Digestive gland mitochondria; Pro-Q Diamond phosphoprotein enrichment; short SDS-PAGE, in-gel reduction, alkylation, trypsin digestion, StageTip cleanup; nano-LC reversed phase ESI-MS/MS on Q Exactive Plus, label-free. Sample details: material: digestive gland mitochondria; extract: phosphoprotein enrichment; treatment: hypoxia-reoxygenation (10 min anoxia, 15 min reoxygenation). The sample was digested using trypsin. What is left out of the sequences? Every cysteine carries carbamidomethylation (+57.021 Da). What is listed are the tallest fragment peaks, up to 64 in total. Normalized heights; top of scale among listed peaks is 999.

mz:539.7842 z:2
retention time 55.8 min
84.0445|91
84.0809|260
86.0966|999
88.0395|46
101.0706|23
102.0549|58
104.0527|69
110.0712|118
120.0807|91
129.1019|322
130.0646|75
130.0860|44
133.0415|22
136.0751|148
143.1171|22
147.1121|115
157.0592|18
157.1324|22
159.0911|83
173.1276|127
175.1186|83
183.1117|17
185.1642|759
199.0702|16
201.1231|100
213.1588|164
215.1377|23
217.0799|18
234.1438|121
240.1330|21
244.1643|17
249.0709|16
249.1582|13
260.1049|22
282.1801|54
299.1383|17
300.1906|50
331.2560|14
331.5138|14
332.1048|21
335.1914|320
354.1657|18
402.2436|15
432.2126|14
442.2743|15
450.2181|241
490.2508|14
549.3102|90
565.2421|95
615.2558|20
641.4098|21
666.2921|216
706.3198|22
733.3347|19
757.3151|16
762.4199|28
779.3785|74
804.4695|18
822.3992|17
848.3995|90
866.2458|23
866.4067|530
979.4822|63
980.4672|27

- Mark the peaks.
  y1 at 147.1121; y2 at 234.1438; y3 at 335.1914; y4 at 450.2181; y5 at 565.2421; y6 at 666.2921; y7 at 779.3785; y8 at 866.4067; y9 at 979.4822; y9 2+ at 490.2508; b2 at 213.1588; b3 at 300.1906; y1-H2O at 129.1019; y1-NH3 at 130.0860; y8-H2O at 848.3995; b3-H2O at 282.1801; a2 at 185.1642; int IS-CO at 173.1276; int IS-H2O at 183.1117; int TD-H2O at 199.0702; int IS at 201.1231; int LT at 215.1377; int TD at 217.0799; int TDD at 332.1048; imm. K-NH3 at 84.0809; imm. L/I at 86.0966; imm. D at 88.0395

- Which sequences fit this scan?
  VISLTDDTSK
Confidence: very strong, 99%